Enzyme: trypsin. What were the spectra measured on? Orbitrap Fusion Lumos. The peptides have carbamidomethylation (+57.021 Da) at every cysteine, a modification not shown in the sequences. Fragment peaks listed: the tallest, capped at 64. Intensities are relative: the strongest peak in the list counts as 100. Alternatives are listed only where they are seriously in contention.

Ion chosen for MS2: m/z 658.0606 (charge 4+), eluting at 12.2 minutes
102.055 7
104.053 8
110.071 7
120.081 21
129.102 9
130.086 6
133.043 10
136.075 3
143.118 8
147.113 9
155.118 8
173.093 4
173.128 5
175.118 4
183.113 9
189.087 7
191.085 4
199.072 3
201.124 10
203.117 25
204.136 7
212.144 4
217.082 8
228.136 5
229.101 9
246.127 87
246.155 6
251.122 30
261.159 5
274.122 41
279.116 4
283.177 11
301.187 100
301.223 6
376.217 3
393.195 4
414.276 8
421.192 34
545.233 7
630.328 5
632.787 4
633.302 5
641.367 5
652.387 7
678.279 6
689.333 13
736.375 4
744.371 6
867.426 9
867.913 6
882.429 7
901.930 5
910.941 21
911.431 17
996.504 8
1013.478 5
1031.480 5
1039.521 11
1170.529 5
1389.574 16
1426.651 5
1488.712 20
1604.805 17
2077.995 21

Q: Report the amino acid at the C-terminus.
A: K = lysine.

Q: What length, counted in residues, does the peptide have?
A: The peptide has 23 residues.

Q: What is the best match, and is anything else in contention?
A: CLFMSGLSEVQLNHMDDHTLPGK, very strong, 99%

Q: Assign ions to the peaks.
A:
* 102.055 = immonium E
* 104.053 = immonium M
* 110.071 = immonium H
* 120.081 = immonium F
* 129.102 = y1-H2O
* 130.086 = y1-NH3
* 133.043 = a1
* 147.113 = y1
* 173.128 = int. LS-CO
* 183.113 = int. LS-H2O
* 189.087 = int. SE-CO
* 199.072 = int. SE-H2O
* 201.124 = int. LS
* 204.136 = y2
* 217.082 = int. SE
* 228.136 = int. VQ
* 246.127 = a2
* 251.122 = int. FM-CO
* 261.159 = int. LF
* 274.122 = b2
* 279.116 = int. FM
* 283.177 = y3-H2O
* 301.187 = y3
* 393.195 = a3
* 414.276 = y4
* 421.192 = b3
* 632.787 = y11²⁺
* 652.387 = y6
* 678.279 = b6-H2O
* 689.333 = y12²⁺
* 744.371 = y13-H2O²⁺
* 867.426 = y15²⁺
* 882.429 = y8
* 901.930 = y16-H2O²⁺
* 910.941 = y16²⁺
* 1013.478 = y9
* 1039.521 = y19²⁺
* 1488.712 = y13-NH3
* 1604.805 = y14
* 2077.995 = y19

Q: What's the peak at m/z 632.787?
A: For m/z 632.787, the assignment is y11²⁺: the last 11 residues (NHMDDHTLPGK), charge 2+.

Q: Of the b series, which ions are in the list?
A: b2 and b3.

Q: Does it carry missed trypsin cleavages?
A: Missed sites: 0.

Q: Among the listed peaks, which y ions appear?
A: y1, y2, y3, y4, y6, y8, y9, y11, y12, y14, y15, y16 and y19.